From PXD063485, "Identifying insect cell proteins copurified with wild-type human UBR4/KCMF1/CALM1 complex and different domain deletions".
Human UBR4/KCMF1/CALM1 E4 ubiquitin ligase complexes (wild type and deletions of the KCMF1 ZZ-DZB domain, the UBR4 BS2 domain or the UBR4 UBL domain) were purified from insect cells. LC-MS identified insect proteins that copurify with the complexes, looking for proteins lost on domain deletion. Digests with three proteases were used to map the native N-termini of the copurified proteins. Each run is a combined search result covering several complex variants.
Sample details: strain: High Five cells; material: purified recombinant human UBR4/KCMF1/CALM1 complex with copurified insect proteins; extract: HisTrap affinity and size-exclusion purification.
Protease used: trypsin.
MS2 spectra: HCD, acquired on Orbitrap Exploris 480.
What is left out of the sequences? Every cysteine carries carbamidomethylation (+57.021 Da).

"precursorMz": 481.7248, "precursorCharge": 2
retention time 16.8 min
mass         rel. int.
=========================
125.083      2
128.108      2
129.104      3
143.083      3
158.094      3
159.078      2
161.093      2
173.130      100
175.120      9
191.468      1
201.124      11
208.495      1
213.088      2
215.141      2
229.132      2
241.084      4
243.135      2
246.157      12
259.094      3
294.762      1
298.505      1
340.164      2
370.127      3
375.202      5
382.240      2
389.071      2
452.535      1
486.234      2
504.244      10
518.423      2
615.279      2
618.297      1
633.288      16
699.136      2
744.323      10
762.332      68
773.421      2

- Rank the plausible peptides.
  #1 SIEEEEAR | secure, 99%

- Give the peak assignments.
  - a2, 173.13
- y6, 762.33
- y5, 633.29
- y2, 246.16
- b2, 201.12
- y6-H2O, 744.32
- y4, 504.24
- y1, 175.12
- y3, 375.20
- int. EE-H2O, 241.08
- int. EE, 259.09
- y1-NH3, 158.09
- y2-NH3, 229.13
- y4-H2O, 486.23
- int. IE-CO, 215.14
- y5-H2O, 615.28
- int. IE, 243.14

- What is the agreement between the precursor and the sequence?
  Calc. m/z 481.7249, error -0.2 ppm.

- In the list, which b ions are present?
  b2.

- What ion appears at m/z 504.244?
  mz=504.244; ion=y4; description=the last 4 residues (EEAR), charge 1+

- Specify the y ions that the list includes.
  y1, y2, y3, y4, y5 and y6.